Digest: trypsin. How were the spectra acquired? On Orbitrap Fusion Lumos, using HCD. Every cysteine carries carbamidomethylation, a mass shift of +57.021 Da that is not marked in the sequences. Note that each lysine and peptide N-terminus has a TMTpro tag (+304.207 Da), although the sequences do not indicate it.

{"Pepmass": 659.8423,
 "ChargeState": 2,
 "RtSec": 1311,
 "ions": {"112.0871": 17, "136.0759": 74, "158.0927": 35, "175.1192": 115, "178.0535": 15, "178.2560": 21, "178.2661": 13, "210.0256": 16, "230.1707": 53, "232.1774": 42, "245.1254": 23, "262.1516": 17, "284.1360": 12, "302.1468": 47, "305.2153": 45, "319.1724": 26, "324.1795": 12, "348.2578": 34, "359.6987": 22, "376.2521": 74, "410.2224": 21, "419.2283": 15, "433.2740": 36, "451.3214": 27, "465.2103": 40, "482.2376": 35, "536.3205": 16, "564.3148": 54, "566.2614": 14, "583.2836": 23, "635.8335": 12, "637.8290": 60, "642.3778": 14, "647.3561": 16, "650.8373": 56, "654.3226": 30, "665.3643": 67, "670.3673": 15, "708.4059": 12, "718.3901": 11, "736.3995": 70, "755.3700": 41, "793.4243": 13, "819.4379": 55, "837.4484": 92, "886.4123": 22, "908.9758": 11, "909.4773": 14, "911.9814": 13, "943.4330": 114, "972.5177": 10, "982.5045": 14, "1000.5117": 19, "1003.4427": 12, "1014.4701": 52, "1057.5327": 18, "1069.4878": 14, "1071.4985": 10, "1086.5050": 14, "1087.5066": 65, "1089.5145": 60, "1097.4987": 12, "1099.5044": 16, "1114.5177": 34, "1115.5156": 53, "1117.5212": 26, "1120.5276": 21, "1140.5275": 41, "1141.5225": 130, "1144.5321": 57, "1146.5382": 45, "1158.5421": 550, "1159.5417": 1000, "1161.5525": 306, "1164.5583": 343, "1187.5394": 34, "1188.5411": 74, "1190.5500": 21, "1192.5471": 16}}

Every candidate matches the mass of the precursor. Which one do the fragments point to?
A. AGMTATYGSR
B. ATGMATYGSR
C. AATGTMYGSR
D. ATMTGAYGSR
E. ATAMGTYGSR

Candidate A, AGMTATYGSR. Number of matched b and y ions: 17 for A, 13 for B, 9 for C, 9 for D and 11 for E.

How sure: 99%
Peak labels:
m/z 112.0871: imm R-NH3
m/z 136.0759: imm Y
m/z 158.0927: y1-NH3+
m/z 175.1192: y1+
m/z 245.1254: y2-NH3+
m/z 262.1516: y2+
m/z 302.1468: y3-NH3+
m/z 305.2153: intact tag
m/z 319.1724: y3+
m/z 348.2578: a1+
m/z 376.2521: b1+
m/z 433.2740: b2+
m/z 465.2103: y4-NH3+
m/z 482.2376: y4+
m/z 536.3205: a3+
m/z 564.3148: b3+
m/z 566.2614: y5-NH3+
m/z 583.2836: y5+
m/z 647.3561: b4-H2O+
m/z 650.8373: parent-H2O++
m/z 654.3226: y6+
m/z 665.3643: b4+
m/z 708.4059: a5+
m/z 718.3901: b5-H2O+
m/z 736.3995: b5+
m/z 755.3700: y7+
m/z 819.4379: b6-H2O+
m/z 837.4484: b6+
m/z 886.4123: y8+
m/z 943.4330: y9+
m/z 972.5177: a7+
m/z 982.5045: b7-H2O+
m/z 1000.5117: b7+
m/z 1057.5327: b8+